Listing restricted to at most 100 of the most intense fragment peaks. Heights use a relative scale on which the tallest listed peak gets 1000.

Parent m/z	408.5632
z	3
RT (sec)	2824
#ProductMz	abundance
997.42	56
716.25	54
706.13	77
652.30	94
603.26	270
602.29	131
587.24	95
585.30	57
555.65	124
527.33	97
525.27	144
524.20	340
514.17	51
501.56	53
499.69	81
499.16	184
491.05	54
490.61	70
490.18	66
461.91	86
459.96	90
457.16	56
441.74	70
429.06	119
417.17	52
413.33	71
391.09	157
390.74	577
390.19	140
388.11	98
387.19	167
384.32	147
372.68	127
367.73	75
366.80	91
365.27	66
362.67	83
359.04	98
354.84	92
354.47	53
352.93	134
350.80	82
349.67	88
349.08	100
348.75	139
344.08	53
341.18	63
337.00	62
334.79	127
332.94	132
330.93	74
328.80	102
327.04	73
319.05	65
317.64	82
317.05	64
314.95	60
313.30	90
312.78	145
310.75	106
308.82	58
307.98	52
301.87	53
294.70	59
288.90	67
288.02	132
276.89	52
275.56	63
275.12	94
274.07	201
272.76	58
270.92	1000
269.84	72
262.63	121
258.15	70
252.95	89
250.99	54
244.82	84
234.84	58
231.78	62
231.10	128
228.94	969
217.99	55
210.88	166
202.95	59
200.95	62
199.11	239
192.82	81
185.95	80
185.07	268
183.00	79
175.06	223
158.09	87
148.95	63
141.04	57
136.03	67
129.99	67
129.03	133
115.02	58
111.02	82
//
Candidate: IIDDDKHIVR
Confidence: 0.99
Modifications: none
Calculated mass: 1222.6670 Da
Precursor error: +0.6 ppm
Explained intensity: 26%
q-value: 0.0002
Protein match: NAD-reducing hydrogenase HoxS subunit beta (hoxH, P22320)
Taxon: Cupriavidus necator
Measured neutral mass: 1222.668 Da
Fragment ions:
* 158.09 = y1-NH3
* 175.06 = y1
* 199.11 = a2
* 228.94 = b4++
* 262.63 = y4++
* 274.07 = y2
* 384.32 = y6++
* 387.19 = y3
* 441.74 = y7++
* 457.16 = b4
* 499.16 = y8++
* 524.20 = y4
* 555.65 = y9++
* 652.30 = y5
* 997.42 = y8

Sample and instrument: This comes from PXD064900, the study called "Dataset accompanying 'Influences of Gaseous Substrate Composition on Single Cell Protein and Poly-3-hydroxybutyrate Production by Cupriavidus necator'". The sample derives from Cupriavidus necator H16. Sample details: strain: H16 (ATCC 17699); material: cell pellet; medium: defined minimal medium DSM 55 modified. The peptides come from proteins digested with trypsin. Data acquired on Orbitrap Fusion Lumos. Fragment tolerance: 0.5 m/z.